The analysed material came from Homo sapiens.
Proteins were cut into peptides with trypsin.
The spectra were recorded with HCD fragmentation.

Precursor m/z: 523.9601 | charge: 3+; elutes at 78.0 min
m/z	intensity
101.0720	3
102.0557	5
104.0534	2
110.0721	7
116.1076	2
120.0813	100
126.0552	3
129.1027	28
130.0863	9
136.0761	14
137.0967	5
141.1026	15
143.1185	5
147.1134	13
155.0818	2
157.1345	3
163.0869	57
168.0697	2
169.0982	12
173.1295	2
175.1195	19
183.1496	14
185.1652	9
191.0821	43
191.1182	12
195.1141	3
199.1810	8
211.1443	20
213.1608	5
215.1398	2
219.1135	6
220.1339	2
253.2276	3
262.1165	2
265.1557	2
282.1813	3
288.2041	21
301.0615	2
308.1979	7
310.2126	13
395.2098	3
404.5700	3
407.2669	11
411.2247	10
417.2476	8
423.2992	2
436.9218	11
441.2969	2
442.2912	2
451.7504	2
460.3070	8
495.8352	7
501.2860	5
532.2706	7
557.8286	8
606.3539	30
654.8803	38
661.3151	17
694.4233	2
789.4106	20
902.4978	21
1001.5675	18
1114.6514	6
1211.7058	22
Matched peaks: 102.0557 = Imm-E, 120.0813 = Imm-F, 141.1026 = internal AP-CO, 163.0869 = a1, 169.0982 = internal AP, 175.1195 = y1, 183.1496 = internal PL-CO, 185.1652 = internal LV-CO, 191.0821 = b1, 195.1141 = internal PP, 211.1443 = internal PL, 213.1608 = internal LV, 262.1165 = b2, 288.2041 = y2, 308.1979 = internal PPL, 310.2126 = internal PLV, 395.2098 = y6^2, 404.5700 = y10^3, 407.2669 = internal PPLV, 417.2476 = y3, 423.2992 = internal PLVI, 436.9218 = y11^3, 451.7504 = y7^2, 501.2860 = y8^2, 532.2706 = y4, 557.8286 = y9^2, 606.3539 = y10^2, 654.8803 = y11^2, 661.3151 = y5, 789.4106 = y6, 902.4978 = y7, 1001.5675 = y8, 1114.6514 = y9, 1211.7058 = y10
Sequence: (carb)-FAPPLVIKEDELR
Posterior probability: 0.99
Molecular formula: C72H116N18O21
Calculated mass: 1568.8562 Da
Precursor error: +1.4 ppm
Explained intensity: 77%
Backbone bonds with an ion: 12 of 12
From protein: Ornithine aminotransferase, mitochondrial (OAT, P04181)
Organism: Homo sapiens